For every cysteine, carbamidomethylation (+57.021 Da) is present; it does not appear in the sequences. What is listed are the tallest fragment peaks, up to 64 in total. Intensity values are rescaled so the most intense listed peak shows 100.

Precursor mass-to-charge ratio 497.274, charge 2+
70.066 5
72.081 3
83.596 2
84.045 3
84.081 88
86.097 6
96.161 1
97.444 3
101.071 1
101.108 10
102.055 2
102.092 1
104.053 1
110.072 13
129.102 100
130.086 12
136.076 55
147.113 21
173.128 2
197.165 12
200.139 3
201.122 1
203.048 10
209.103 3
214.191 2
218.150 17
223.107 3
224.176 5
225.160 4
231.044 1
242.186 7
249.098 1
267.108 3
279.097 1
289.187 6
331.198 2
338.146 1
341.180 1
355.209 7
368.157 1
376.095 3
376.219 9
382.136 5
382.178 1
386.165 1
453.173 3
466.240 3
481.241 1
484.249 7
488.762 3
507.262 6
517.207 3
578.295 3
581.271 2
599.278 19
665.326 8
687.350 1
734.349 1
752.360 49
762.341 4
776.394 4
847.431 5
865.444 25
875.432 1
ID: KLSSAMSAAK
Reliability: very strong
Modifications: none
Molecular formula: C41H76N12O14S
Intensity explained: 68%
Cleavages seen: 9 of 9
Taxon: Mus musculus
Annotation:
- y1-H2O, 129.10
- imm K-NH3, 84.08
- y8, 752.36
- y9, 865.44
- y1, 147.11
- y2, 218.15
- y1-NH3, 130.09
- a1, 101.11
- y4, 376.22
- y7, 665.33
- b2, 242.19
- imm L/I, 86.10
- y3, 289.19
- y5, 507.26
- b2-H2O, 224.18
- b9, 847.43
- b2-NH3, 225.16
- b8, 776.39
- precursor-NH3^2+, 488.76
- y2-H2O, 200.14
- y6, 578.30
- a2, 214.19
- y8-H2O, 734.35
- y2-NH3, 201.12
- imm M, 104.05
- b7-H2O, 687.35

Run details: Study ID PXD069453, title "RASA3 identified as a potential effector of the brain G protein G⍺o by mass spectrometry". Species sampled: Mus musculus. The sample: material: whole brain lysate immunoprecipitate; treatment: control IgG IP; extract: gel plug in-gel tryptic digest. Protease for the digest: trypsin. Run on Q Exactive Plus, fragmented with HCD.